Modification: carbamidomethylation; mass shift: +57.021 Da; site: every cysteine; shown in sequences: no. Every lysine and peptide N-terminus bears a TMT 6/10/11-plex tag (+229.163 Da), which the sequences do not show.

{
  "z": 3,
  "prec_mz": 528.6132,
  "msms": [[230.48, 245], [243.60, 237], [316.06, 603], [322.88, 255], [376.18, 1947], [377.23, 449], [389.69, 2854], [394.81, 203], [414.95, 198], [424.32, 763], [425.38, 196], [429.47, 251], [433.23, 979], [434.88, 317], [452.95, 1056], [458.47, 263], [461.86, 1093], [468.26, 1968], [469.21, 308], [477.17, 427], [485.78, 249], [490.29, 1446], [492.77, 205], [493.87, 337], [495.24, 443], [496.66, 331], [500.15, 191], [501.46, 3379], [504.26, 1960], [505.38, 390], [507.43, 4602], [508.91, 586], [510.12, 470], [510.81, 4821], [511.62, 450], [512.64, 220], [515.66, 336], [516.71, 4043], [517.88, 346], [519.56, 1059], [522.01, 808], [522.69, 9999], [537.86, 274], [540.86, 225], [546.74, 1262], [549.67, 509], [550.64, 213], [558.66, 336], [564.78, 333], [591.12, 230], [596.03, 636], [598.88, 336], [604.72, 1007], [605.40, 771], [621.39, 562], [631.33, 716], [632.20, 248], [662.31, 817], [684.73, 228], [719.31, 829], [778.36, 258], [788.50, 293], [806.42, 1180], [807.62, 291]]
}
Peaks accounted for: 376.18 y1; 504.26 y2; 605.40 y3; 662.31 y4; 719.31 y5; 806.42 y6; 477.17 y7²⁺; 468.26 b2; 631.33 b3; 778.36 b4; 389.69 b4²⁺; 433.23 b5²⁺; 461.86 b6²⁺; 490.29 b7²⁺; 604.72 b9²⁺; 452.95 b6-H2O²⁺; 522.69 precursor-H2O³⁺; 377.23 y1 iso1; 469.21 b2 iso1; 505.38 y2 iso1; 632.20 b3 iso1; 807.62 y6 iso1
Best hit: THYM(ox)SGGTQK (high, 99%)
PTMs: oxidation on M4
Formula: C62[13C]8H112N16[15N]2O21S
Theoretical neutral mass: 1582.8179 Da
Precursor mass error: -0.1 ppm
Bond coverage: 8 of 9
Species: Saccharomyces cerevisiae
Precursor neutral mass: 1582.818 Da

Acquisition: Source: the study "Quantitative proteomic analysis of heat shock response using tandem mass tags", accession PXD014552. The origin of the sample is Saccharomyces cerevisiae. Recorded for this sample: run type: fraction series; method: TMT 2-plex, multinotch SPS-MS3, Orbitrap Fusion; fraction: super-fraction 1. Low-resolution MS/MS; allow 0.5 m/z on fragment masses.